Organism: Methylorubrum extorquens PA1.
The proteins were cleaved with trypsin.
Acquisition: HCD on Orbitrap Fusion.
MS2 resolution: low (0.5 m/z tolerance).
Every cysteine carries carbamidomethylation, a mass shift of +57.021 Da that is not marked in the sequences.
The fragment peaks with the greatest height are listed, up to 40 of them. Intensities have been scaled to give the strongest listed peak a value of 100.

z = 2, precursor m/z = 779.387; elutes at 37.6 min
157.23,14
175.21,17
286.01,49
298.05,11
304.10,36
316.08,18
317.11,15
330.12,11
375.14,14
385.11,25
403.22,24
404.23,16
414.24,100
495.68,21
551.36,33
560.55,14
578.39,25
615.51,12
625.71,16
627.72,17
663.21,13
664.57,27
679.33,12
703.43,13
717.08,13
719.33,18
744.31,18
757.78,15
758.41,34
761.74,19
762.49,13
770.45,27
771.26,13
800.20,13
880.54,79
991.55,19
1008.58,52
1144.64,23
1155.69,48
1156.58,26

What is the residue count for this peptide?
It has 14 residues.

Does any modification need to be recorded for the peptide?
No modifications to list.

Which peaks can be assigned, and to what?
y4 414.24
y5 551.36
y6 664.57
y8 880.54
y9 1008.58
y10 1155.69
y10(2+) 578.39
b3 304.10
b4 403.22
b10 1144.64
y9-NH3 991.55
y1-H2O or b2-H2O 157.23
y1 or b2 175.21
y7-NH3 or b7-NH3 762.49
precursor-H2O(2+) 770.45
y10 M+1 1156.58

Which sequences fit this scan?
SSEVFQTDIHPAAR
How sure: high

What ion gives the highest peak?
m/z 414.24: y4, the last 4 residues (PAAR), charge 1+.